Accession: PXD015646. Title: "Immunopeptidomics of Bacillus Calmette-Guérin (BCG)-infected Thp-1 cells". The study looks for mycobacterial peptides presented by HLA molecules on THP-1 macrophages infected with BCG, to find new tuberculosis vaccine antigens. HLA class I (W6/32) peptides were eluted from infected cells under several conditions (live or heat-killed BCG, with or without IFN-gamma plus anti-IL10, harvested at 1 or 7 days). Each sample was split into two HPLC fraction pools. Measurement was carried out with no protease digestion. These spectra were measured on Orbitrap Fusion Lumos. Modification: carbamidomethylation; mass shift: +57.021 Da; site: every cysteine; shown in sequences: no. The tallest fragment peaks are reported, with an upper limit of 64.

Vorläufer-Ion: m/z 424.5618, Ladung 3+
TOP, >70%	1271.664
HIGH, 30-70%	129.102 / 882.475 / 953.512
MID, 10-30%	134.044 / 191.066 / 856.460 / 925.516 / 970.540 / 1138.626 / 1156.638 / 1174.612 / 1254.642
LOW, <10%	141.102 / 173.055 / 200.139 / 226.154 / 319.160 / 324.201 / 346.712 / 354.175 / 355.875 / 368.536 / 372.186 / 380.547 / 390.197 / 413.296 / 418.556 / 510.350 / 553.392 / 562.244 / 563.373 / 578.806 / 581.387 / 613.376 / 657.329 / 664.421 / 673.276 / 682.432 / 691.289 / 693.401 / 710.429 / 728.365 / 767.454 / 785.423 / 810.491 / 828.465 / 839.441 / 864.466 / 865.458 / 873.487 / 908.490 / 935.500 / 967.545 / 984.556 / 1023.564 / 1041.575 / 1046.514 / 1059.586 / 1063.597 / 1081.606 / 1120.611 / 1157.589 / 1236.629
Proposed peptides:
- PKRKAEGDAKGD - 99%
Modified residues: none; Error: +0.5 ppm; Explained intensity: 70%; Cleavages seen: 10 of 11; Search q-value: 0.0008; Source protein: Non-histone chromosomal protein HMG-17 (HMGN2, P05204); Position in protein: 2-13; Neutral mass: 1270.664 Da; Residues whose order the peaks leave open: R3-K4
Peak annotations:
1271.66 precursor
882.48 b8
953.51 b9
1174.61 y11
1138.63 b11
925.52 a9
191.07 y2
134.04 y1
1120.61 b11-H2O
710.43 b6
1081.61 b10
864.47 b8-H2O
1157.59 y11-NH3
563.37 b5-H2O
562.24 y6
390.20 y4
581.39 b5
200.14 int KA
935.50 b9-H2O
319.16 y3
1046.51 y10
418.56 precursor-H2O 3+
510.35 b4
553.39 a5
767.45 b7
173.06 y2-H2O
682.43 a6
1063.60 b10-H2O
691.29 y7
413.30 int KRK
578.81 y11-H2O 2+
346.71 b6-H2O 2+
226.15 b2
693.40 b6-NH3
673.28 y7-H2O
372.19 y4-H2O